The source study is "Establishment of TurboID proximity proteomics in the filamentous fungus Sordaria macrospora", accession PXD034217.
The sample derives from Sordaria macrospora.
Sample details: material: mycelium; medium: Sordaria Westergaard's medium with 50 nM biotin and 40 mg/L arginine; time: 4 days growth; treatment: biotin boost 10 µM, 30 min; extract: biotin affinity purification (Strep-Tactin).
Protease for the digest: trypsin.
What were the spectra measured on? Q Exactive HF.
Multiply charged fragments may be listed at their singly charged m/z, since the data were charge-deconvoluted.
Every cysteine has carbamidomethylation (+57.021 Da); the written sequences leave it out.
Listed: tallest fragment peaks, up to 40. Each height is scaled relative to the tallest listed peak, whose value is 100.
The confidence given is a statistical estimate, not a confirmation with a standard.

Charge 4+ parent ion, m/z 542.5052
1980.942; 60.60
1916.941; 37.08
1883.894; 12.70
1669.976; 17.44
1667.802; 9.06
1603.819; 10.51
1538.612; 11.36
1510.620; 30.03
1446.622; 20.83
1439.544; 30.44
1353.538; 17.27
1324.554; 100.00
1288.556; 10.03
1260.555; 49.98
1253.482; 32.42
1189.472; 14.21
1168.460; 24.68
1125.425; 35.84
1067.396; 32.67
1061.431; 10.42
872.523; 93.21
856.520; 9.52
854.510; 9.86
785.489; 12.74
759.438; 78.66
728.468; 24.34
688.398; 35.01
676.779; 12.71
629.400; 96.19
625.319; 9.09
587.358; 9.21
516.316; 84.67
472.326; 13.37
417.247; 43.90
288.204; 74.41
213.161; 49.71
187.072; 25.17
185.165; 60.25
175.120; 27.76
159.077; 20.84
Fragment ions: 175.120: y1 | 288.204: y2 | 417.247: y3 | 516.316: y4 | 629.400: y5 | 728.468: y6 | 785.489: y7 | 856.520: y8 | 1883.894: y18 | 1980.942: y19 | 187.072: b2 | 1067.396: b11 | 1439.544: b15 | 1538.612: b16 | 1916.941: y19-CH4SO | 159.077: a2 | 1510.620: a16 | 185.165: VL-CO internal | 213.161: VL internal
Peptide: ADPTDSSQVGAPM(+15.99)AGVLVELR, carrying a calcium ion in place of two protons (+37.947 Da) at an undetermined site [0.90]
Measured neutral mass: 2165.992 Da